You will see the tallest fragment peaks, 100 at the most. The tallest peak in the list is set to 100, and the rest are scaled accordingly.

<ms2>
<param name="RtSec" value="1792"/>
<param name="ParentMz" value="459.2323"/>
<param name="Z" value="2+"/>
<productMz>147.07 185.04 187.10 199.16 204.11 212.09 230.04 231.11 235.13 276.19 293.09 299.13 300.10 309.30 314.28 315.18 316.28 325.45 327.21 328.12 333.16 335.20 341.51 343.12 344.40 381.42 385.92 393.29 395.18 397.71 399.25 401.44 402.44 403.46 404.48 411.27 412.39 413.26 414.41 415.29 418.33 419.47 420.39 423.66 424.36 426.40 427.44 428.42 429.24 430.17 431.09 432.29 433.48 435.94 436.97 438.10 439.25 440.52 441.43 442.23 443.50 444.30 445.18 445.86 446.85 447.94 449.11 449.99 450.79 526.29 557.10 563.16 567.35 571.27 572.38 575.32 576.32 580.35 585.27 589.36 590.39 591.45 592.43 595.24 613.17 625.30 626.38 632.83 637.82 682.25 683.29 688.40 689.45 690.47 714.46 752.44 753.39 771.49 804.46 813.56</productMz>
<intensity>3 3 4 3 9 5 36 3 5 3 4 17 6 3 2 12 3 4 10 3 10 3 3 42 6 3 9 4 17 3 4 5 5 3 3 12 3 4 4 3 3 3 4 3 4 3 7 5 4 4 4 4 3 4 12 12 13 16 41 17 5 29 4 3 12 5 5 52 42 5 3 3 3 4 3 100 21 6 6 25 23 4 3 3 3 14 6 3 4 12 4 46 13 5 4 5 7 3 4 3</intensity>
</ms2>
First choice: DNIIEEGK
Estimated confidence: 99%
Modifications: none
Monoisotopic mass: 916.4502 Da
Error: -0.1 ppm
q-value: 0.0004
Residues the ladder does not order: D1-N2, I4-E5
Fragment ions: y1 (147.07); y2 (204.11); b2-H2O (212.09); b2 (230.04); a3 or y3-H2O (315.18); y3 (333.16); b3 (343.12); b4-H2O (438.10); b4-NH3 (439.25); precursor-H2O++ (449.99); b5-H2O (567.35); y5 (575.32); y5 13C (576.32); b5 (585.27); y6 (688.40); y6 13C (689.45); b6 (714.46); b7-H2O (753.39)

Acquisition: Source organism: Clostridioides difficile 050-P50-2011. Proteolytic enzyme: trypsin. The instrument was LTQ Orbitrap Elite, and the fragmentation method was CID. Fragments were measured at unit resolution, so match them within 0.5 m/z.